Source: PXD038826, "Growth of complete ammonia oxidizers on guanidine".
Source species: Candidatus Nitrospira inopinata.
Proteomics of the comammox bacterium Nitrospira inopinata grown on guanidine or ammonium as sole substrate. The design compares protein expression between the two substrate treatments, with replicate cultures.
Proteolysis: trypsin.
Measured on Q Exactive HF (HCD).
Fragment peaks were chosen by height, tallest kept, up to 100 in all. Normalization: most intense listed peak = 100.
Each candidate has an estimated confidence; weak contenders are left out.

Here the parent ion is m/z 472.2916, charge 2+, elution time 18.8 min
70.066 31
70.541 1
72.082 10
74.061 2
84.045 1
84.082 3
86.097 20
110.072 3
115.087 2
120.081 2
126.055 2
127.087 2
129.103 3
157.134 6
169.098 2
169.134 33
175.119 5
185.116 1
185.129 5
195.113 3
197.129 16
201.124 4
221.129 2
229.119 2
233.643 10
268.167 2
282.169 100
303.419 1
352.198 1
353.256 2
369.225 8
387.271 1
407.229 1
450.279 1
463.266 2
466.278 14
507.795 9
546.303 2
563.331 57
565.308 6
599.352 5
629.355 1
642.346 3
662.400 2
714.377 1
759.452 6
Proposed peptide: LAPVPPPPR (99%)
Modifications: none | Elemental formula: C45H74N12O10 | Calculated monoisotopic mass: 942.5651 Da | Backbone bonds with an ion: 6 of 8 | Measured neutral mass: 942.569 Da | Residues the ladder does not order: L1-A2
Peak identities: y1 175.119, y3 369.225, y4 466.278, y4^2 233.643, y5 563.331, y5^2 282.169, y6 662.400, y7 759.452, b2 185.129, y3-NH3 352.198, y5-NH3 546.303, a2 157.134, internal-AP 169.098, internal-PV-CO 169.134, internal-PP 195.113, internal-PV 197.129, internal-APV 268.167, immonium P 70.066, immonium V 72.082, immonium L/I 86.097